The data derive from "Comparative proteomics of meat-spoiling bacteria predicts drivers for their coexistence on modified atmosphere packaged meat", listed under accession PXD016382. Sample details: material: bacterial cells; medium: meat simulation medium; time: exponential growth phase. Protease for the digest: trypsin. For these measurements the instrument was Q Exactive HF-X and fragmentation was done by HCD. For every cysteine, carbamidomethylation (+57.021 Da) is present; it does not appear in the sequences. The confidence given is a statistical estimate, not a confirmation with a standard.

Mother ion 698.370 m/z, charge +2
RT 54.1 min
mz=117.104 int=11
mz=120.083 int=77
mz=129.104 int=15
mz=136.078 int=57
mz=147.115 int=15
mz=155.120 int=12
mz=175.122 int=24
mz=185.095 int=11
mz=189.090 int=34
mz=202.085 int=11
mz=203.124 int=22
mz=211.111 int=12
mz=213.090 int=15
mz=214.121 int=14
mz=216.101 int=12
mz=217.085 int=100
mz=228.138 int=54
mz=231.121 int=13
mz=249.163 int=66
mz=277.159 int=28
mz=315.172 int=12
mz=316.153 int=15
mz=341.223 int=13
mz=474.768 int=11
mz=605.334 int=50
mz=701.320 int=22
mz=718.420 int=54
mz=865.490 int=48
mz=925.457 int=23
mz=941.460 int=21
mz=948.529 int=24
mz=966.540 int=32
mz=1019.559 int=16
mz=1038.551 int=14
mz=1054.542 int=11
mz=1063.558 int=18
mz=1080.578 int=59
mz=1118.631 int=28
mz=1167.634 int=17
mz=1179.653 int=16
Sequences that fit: {"SEVNTFISETLR": "99%"}
PTMs: none; Theoretical neutral mass: 1394.7042 Da; Bond coverage: 7 of 11; Residues the ladder does not order: S1-E2, S8-L11
Identified fragments:
| m/z | ion |
|---|---|
| 120.083 | immonium F |
| 175.122 | y1 |
| 189.090 | a2 |
| 214.121 | int(VN) |
| 216.101 | int(NT) |
| 217.085 | b2 |
| 315.172 | int(VNT) |
| 316.153 | b3 |
| 474.768 | y8-H2O++ |
| 605.334 | y5 |
| 718.420 | y6 |
| 865.490 | y7 |
| 948.529 | y8-H2O |
| 966.540 | y8 |
| 1063.558 | y9-NH3 |
| 1080.578 | y9 |
| 1179.653 | y10 |